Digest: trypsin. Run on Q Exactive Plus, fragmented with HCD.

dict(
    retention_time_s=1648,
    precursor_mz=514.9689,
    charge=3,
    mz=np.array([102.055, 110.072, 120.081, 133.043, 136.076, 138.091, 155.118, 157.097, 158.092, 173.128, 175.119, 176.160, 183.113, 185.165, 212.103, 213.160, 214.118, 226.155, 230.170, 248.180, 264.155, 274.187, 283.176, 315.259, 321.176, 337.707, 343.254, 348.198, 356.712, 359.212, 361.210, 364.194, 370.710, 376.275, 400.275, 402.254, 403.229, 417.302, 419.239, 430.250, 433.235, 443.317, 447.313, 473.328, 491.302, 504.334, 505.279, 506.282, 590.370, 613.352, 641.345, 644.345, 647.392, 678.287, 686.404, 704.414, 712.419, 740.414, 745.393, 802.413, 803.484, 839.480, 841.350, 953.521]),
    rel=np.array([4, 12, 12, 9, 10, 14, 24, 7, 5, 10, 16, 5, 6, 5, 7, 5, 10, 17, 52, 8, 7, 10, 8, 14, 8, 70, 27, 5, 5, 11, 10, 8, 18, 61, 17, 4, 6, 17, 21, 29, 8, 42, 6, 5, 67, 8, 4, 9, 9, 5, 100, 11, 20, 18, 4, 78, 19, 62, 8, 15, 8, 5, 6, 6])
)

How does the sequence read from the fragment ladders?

Given a precursor m/z of 514.9689 and a charge of 3+, the neutral mass equals 1541.885 Da.

Here is the y series, read from the C-terminus and starting from water plus a proton (19.018):
y1 376.275: +357.257 = K(+229.16)
y2 491.302: +115.027 = D
y3 590.370: +99.068 = V
y4 647.392: +57.022 = G
y5 704.414: +57.022 = G
y6 803.484: +99.070 = V
Subtract the last y ion from the whole peptide (MH+): 739.41 = a gap (residues unknown)

Starting from a proton (1.007), the b series reads from the N-terminus:
b1 359.212: +358.205 = E with the terminal +229.16
b2 430.250: +71.038 = A
b4 641.345: +211.095 = maybe N + P; order not shown
b5 740.414: +99.069 = V
b6 839.480: +99.066 = V
b ion 953.521: +114.041 = perhaps N, or G + G
Remaining mass between the last b ion and MH+ - H2O: 571.36 = a gap (residues unknown)

So far the sequence reads (tmt)-EA<gap 211.095>VVGGVDK(tmt), with masses in place of the unread parts.

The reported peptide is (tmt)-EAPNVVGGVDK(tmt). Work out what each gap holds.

211.095: PN, 211.096 by calculation
Total: 1541.882 Da calculated, 1541.885 Da from the precursor.

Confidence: 99%
Matched peaks: imm(E) (102.055), internal VG (157.097), internal PN (212.103), internal NV (214.118), tag ion (230.170), b1 (359.212), y1 (376.275), a2 (402.254), b2 (430.250), y2 (491.302), y3 (590.370), a4 (613.352), b4 (641.345), y4 (647.392), y5-H2O (686.404), y5 (704.414), a5 (712.419), b5 (740.414), y6 (803.484), b6 (839.480), b8 (953.521)